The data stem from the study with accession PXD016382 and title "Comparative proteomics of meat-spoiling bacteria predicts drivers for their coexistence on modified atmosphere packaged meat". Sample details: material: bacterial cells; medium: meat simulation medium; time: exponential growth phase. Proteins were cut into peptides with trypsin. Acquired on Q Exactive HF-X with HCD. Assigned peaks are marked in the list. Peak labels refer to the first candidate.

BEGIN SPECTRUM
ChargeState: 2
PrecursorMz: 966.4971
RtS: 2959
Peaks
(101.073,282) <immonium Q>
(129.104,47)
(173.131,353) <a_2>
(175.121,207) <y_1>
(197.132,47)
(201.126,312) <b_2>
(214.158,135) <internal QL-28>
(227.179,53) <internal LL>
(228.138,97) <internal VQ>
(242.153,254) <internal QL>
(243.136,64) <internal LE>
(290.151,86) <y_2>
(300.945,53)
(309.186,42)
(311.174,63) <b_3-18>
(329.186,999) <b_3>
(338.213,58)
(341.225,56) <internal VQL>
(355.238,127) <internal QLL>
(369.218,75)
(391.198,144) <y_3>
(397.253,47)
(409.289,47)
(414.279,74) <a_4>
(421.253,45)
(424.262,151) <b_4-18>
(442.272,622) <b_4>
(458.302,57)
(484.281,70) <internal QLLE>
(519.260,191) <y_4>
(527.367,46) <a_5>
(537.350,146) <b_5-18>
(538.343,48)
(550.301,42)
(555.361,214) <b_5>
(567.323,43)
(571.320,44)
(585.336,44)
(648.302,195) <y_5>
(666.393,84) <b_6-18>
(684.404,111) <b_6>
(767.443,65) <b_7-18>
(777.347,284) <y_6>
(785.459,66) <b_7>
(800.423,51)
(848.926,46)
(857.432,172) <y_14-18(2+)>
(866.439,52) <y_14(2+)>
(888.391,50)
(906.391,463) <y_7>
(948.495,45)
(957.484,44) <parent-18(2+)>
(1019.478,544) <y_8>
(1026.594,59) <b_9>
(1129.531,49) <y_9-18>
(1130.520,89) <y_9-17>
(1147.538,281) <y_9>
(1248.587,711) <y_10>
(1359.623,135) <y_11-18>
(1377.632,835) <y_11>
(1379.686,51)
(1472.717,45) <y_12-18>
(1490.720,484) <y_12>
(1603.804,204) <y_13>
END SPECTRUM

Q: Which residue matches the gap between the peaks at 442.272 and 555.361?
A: The observed gap, 113.089, agrees with the residue mass of leucine or isoleucine (L/I), 113.084.

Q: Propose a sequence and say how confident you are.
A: TVQLLETQLEEEQTDR
P(correct): 0.99

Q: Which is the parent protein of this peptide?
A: Uncharacterized protein (CKN69_11470, A0A2R8A1N8, Carnobacterium divergens), residues 404 to 419.

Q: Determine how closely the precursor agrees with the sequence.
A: Since the calculated m/z is 966.4815, the error works out to +16.2 ppm.